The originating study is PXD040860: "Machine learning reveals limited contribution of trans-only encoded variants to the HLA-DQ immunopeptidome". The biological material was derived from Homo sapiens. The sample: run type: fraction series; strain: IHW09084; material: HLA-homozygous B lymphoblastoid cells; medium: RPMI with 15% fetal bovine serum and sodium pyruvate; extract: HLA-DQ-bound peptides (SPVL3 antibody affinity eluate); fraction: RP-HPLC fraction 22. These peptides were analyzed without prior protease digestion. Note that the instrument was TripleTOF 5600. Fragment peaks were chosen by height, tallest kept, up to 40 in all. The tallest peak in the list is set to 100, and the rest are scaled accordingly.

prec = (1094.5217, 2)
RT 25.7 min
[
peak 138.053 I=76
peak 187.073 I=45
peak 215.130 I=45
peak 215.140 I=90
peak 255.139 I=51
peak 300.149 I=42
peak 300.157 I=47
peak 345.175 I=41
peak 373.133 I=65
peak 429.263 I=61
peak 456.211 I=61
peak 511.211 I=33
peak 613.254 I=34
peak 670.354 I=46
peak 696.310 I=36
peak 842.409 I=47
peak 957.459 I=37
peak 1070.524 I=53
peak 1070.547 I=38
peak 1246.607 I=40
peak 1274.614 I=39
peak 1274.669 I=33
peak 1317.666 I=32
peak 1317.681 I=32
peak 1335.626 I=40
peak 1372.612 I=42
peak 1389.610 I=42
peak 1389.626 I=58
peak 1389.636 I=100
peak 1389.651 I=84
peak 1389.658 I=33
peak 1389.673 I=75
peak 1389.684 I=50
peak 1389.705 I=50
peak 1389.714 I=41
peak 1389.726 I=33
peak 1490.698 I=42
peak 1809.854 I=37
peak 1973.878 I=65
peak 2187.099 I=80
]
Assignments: {"215.140": "y2", "670.354": "y6", "957.459": "b10", "1070.547": "b11", "1274.614": "b13", "1372.612": "b14-NH3", "1389.658": "b14", "1973.878": "b19"}
Interpretation: RPPGGGSNFSLGFDEPTEQPV
Confidence: 90%
Modifications: none
Molecular formula: C96H142N26O33
Monoisotopic mass: 2187.0233 Da
Precursor mass error: +2.6 ppm
Matched intensity: 19%
Bond coverage: 6 of 20
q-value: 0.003
Taxon: Homo sapiens
Precursor neutral mass: 2187.029 Da
Order not fixed by the main ion series: R1-S10, G12-F13, P16-Q19, P20-V21